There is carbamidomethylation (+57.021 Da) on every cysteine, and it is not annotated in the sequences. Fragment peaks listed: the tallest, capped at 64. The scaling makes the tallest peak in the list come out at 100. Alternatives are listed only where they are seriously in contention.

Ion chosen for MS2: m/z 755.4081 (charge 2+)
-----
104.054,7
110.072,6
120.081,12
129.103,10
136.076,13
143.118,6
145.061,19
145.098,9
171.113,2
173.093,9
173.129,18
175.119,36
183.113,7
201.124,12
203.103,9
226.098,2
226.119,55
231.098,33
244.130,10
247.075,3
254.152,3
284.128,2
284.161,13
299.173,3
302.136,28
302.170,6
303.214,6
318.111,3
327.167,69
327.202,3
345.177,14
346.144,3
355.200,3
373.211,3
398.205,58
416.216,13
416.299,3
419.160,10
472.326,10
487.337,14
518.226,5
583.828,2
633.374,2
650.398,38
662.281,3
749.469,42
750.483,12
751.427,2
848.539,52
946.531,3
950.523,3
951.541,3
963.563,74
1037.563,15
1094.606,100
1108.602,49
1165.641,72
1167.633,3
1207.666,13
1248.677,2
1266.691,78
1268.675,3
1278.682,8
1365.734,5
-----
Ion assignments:
y1	175.119
y2	303.214
y3	416.299
y4	487.337
y5	650.398
y6	749.469
y7	848.539
y8	963.563
y9	1094.606
y10	1165.641
y11	1266.691
b1	145.061
b2	244.130
b3	345.177
b4	416.216
b6	662.281
y5-NH3	633.374
y8-NH3	946.531
y11-H2O	1248.677
b2-H2O	226.119
b3-H2O	327.167
b4-H2O	398.205
int TA-CO	145.098
int TA	173.093
int VT-CO	173.129
int VT-H2O	183.113
int VT	201.124
int MD	247.075
int AMD	318.111
int MDV	346.144
int TAMD	419.160
M immonium	104.054
Y immonium	136.076
Top candidate: [Carbamyl]-TVTAMDVVYALKR
Confidence in the match: highly likely
Modified residues: carbamylation on the N-terminus
Molecular formula: C66H112N18O20S
Monoisotopic mass: 1508.8021 Da
Error: -0.3 ppm
Bond coverage: 12 of 12
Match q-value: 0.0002
Species: Homo sapiens
Neutral mass: 1508.802 Da
Order not fixed by the main ion series: none

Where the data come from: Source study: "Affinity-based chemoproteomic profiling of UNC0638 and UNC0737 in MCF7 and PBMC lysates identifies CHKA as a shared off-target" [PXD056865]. Sample: Homo sapiens. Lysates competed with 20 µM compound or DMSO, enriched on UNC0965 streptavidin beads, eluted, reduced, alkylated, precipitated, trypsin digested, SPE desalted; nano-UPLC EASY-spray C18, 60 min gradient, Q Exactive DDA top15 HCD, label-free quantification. The protease here was trypsin. The peptides were measured on Q Exactive. Processing: isotope clusters collapsed and converted to charge 1; other peaks left as measured.